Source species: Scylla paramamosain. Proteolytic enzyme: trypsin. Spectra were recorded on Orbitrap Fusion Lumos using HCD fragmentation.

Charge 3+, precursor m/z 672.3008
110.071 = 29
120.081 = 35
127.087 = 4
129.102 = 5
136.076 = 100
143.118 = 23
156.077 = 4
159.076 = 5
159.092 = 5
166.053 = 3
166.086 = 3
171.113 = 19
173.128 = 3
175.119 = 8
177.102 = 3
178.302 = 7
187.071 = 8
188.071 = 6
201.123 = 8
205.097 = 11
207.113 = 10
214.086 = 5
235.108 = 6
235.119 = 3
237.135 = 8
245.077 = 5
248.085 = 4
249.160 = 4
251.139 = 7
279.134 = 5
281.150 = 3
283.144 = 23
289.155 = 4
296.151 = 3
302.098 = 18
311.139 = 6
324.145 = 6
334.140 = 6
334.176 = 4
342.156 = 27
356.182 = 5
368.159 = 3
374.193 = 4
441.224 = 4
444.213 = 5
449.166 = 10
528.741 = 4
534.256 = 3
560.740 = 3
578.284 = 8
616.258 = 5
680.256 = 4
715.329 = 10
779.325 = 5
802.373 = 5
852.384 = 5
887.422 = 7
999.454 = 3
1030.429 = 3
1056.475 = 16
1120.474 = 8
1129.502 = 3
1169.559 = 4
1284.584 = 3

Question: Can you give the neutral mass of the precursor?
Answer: From (m/z − 1.00728) × 3 we get 2013.881 Da.

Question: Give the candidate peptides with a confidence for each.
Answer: VAYFGEDIGM[Oxidation]NSHHVHW 99%

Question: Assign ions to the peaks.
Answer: 110.071 is imm H, 120.081 is imm F, 136.076 is imm Y, 143.118 is a2, 159.076 is int. GE-CO, 159.092 is imm W, 171.113 is b2, 187.071 is int. GE, 205.097 is y1, 207.113 is int. AY-CO, 235.108 is int. AY, 237.135 is int. HV, 245.077 is int. ED, 283.144 is int. YF-CO, 302.098 is int. GED, 311.139 is int. YF, 324.145 is y2-H2O, 334.140 is int. FGE, 334.176 is b3, 342.156 is y2, 368.159 is int. YFG, 374.193 is int. HHV, 441.224 is y3, 449.166 is int. FGED, 528.741 is y9-CH4SO^2+, 560.740 is y9^2+, 578.284 is y4, 779.325 is b14-NH3^2+, 802.373 is y6, 999.454 is y8-CH4SO, 1056.475 is y9-CH4SO, 1120.474 is y9, 1169.559 is y10-CH4SO, 1284.584 is y11-CH4SO

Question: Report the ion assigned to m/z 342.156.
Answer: It is y2 at m/z 342.156: the last 2 residues (HW), charge 1+.